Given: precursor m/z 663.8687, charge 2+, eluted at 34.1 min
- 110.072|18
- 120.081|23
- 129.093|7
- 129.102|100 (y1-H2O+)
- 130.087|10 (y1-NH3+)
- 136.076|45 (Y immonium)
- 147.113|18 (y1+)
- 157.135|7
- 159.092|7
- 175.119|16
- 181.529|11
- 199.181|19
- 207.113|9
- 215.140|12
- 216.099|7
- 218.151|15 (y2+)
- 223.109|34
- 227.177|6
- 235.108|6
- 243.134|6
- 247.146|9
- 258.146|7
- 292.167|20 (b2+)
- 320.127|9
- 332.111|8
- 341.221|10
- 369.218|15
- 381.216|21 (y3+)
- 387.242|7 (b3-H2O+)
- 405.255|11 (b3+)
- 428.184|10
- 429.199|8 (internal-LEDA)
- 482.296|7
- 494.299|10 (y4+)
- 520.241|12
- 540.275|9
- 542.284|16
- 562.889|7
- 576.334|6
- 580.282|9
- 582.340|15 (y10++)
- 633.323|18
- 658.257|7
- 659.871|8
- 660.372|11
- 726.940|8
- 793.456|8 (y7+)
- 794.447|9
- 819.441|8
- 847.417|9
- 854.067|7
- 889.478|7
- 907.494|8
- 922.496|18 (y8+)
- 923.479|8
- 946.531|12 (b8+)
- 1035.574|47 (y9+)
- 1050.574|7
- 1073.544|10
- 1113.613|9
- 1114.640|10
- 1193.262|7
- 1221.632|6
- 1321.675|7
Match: YKLEDALLYAK
Estimated probability: 99%
Formula: C63H99N13O18 | Precursor mass error: -0.2 ppm | Share of listed intensity explained: 43% | Cleavages seen: 8 of 10 | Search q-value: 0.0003 | Protein match: Karst, isoform E (kst, A8JNJ6) | Location: 2287-2297 | Species: Drosophila melanogaster | Measured neutral mass: 1325.723 Da | Order not fixed by the main ion series: D5-L7

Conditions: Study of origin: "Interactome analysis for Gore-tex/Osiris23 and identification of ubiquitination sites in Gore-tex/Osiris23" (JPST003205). The sample derives from Drosophila melanogaster. Experimental condition: strain: Schneider 2 (S2) cells; material: cultured cells; medium: Sf-900II serum-free medium. Proteolysis was carried out with trypsin.